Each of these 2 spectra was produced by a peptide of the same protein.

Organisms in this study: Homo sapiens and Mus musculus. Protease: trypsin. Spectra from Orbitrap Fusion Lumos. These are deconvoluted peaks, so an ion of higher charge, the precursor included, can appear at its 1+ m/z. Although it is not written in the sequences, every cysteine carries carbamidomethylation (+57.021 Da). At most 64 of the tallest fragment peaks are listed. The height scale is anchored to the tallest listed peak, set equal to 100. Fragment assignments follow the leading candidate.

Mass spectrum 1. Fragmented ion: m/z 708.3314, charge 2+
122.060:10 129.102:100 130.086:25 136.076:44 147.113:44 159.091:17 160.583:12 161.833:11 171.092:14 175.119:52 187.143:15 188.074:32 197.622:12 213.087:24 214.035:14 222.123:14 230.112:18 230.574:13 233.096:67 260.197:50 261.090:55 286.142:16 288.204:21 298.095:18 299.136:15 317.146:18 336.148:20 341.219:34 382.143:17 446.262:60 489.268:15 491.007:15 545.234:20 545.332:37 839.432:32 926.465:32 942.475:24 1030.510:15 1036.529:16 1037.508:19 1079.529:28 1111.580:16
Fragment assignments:
y1 +K	147.113
y2 +L	260.197
y4 +GE	446.262
y5 +V	545.332
y7 +MY	839.432
y8 +S	926.465
b2 +ME	261.090
y1-H2O	129.102
y1-NH3	130.086
a2	233.096
internal TQ	230.112
internal VGE	286.142
internal TQS-H2O	299.136
internal TQS	317.146
internal SMY	382.143
imm Y	136.076
First choice: METQSMYVGELK
ID confidence: confident, 99%

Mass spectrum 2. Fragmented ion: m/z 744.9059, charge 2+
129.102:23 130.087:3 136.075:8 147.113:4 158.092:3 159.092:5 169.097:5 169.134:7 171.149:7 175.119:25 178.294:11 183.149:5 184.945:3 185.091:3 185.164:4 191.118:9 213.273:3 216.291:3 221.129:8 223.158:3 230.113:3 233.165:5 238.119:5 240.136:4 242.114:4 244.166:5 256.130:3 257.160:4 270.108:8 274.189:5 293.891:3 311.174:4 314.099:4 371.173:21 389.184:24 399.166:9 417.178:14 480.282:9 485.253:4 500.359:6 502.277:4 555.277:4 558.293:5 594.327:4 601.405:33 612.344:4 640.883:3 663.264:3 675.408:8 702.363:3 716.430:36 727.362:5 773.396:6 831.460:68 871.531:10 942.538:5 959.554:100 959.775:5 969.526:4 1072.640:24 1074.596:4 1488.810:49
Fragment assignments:
y1 +R	175.119
y2 +V	274.189
y4 +LL	500.359
y5 +T	601.405
y6 +D	716.430
y7 +D	831.460
y8 +K	959.554
y8++	480.282
y9 +I	1072.640
b3 +(-17.03)-QGT	270.108
b4 +F	417.178
b7 +IKD	773.396
y1-NH3	158.092
y2-NH3	257.160
y8-NH3	942.538
b4-H2O	399.166
a3	242.114
a4	389.184
p	1488.810
First choice: (-17.03)-QGTFIKDDTLLVR
ID confidence: confident, 99%

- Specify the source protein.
  TNF receptor-associated factor 6 (Traf6, P70196, Mus musculus).

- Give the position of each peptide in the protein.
  METQSMYVGELK (328-339), QGTFIKDDTLLVR (492-504).

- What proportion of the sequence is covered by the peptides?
  Residues covered: 25; residues in the protein: 530; coverage: 5%.